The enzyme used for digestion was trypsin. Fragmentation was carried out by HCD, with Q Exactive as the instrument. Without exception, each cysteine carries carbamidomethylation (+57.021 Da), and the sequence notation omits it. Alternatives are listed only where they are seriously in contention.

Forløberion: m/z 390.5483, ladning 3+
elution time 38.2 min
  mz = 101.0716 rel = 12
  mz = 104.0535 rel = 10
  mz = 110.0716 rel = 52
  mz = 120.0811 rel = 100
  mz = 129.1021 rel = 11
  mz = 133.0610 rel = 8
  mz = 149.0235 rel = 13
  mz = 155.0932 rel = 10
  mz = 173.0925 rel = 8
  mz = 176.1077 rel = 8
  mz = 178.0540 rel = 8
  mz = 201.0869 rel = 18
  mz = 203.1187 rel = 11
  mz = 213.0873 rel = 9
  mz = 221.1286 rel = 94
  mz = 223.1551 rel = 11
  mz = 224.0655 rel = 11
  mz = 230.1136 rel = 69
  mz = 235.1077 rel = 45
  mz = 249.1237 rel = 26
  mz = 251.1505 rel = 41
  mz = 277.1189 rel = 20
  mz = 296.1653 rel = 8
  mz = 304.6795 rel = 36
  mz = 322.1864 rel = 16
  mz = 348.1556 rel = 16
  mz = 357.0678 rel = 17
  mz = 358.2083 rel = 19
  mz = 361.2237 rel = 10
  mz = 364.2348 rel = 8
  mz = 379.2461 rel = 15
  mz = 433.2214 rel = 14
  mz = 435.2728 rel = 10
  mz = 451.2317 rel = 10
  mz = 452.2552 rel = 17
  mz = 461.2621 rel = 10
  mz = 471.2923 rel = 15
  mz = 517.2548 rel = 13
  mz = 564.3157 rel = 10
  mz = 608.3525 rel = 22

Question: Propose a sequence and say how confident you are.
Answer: TFEALHLKPN, 0.99

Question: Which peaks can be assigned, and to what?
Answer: 110.07 [imm. H] | 120.08 [imm. F] | 133.06 [y1] | 173.09 [int. EA-CO] | 201.09 [int. EA] | 213.09 [y2-NH3] | 221.13 [a2] | 223.16 [int. LH-CO] | 230.11 [y2] | 249.12 [b2] | 251.15 [int. LH] | 277.12 [int. FE] | 296.17 [y5-NH3²⁺] | 304.68 [y5²⁺] | 322.19 [int. ALH] | 348.16 [int. FEA] | 358.21 [y3] | 361.22 [y6²⁺] | 364.23 [int. LHL] | 379.25 [int. HLK] | 435.27 [int. ALHL] | 451.23 [int. EALH] | 452.26 [y8-H2O²⁺] | 461.26 [y8²⁺] | 471.29 [y4] | 608.35 [y5]

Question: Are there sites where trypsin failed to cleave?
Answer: Count: 0.

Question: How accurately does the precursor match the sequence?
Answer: A theoretical m/z of 390.5486 puts the error at -0.8 ppm.